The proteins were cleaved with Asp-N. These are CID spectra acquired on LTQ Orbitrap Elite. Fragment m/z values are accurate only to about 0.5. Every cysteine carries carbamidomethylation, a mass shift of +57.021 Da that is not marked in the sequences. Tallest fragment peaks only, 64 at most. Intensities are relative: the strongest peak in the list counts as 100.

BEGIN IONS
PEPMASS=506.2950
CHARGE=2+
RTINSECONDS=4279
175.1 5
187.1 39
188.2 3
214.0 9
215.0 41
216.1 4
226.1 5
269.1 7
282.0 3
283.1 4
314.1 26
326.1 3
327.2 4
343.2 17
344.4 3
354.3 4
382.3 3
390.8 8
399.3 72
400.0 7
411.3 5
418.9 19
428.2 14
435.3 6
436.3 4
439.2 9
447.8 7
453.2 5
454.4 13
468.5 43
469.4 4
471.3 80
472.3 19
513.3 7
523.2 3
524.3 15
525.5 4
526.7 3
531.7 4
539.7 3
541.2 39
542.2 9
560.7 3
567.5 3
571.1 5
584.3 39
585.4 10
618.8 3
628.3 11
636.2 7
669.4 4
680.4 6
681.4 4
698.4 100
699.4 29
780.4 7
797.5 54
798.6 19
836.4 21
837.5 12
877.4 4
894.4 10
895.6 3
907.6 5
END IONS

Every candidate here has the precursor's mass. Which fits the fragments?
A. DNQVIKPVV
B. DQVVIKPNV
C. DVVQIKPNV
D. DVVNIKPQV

Selected: D, DVVNIKPQV. Count the b and y ions that match: 4 for A, 6 for B, 9 for C and 13 for D.

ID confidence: 99%
Peak annotations: 187.1 (a2) | 215.0 (b2) | 314.1 (b3) | 326.1 (y3-NH3) | 343.2 (y3) | 399.3 (y7++) | 428.2 (b4) | 453.2 (y4-H2O) | 471.3 (y4) | 472.3 (y4 isotope) | 513.3 (a5) | 523.2 (b5-H2O) | 524.3 (b5-NH3) | 541.2 (b5) | 542.2 (b5 isotope) | 584.3 (y5) | 585.4 (y5 isotope) | 669.4 (b6) | 680.4 (y6-H2O) | 698.4 (y6) | 699.4 (y6 isotope) | 780.4 (y7-NH3) | 797.5 (y7) | 798.6 (y7 isotope) | 877.4 (b8-NH3) | 894.4 (b8) | 895.6 (b8 isotope)